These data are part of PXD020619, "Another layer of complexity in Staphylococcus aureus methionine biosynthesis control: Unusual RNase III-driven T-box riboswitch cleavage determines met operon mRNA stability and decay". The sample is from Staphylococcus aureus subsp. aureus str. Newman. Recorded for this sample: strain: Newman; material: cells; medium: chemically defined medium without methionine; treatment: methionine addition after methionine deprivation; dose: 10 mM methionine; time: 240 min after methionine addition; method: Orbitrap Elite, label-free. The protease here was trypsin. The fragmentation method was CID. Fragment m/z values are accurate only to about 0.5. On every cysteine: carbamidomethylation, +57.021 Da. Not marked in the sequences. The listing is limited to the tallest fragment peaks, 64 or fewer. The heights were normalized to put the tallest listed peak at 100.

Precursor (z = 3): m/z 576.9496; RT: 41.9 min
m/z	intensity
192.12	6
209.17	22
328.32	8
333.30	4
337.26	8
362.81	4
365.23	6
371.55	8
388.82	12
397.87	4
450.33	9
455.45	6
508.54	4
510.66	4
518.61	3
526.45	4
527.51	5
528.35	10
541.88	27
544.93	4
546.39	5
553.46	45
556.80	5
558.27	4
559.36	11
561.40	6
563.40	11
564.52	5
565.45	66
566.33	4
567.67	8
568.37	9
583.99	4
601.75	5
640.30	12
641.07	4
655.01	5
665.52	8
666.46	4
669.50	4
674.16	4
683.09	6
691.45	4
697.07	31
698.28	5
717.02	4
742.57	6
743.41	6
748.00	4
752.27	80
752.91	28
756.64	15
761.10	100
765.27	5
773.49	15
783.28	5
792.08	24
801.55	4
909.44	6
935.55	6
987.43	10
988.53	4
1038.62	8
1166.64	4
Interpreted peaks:
- b2, 209.17
- y5(2+), 333.30
- b3, 337.26
- y3, 365.23
- y6(2+), 397.87
- b4, 450.33
- y7(2+), 455.45
- y4, 528.35
- b5-NH3, 546.39
- y13(3+), 553.46
- b5, 563.40
- b5 iso1, 564.52
- y9(2+), 583.99
- y10(2+), 640.30
- y5, 665.52
- y5 iso1, 666.46
- b11(2+), 683.09
- b6, 691.45
- y11(2+), 697.07
- b12(2+), 756.64
- y12(2+), 761.10
- b13(2+), 792.08
- y7, 909.44
- b8, 935.55
- y8, 1038.62
- y9, 1166.64
Best hit: AHQLIQEDEHYFAK, probability 99%
Mods: none
Mass error: +0.1 ppm
Explained intensity: 48%
Cleavages seen: 13 of 13
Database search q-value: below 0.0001
From protein: (S)-3-amino-2-methylpropionate transaminase (NWMN_2501, A0A0H3KF96)
Protein's organism: Staphylococcus aureus
Measured neutral mass: 1727.827 Da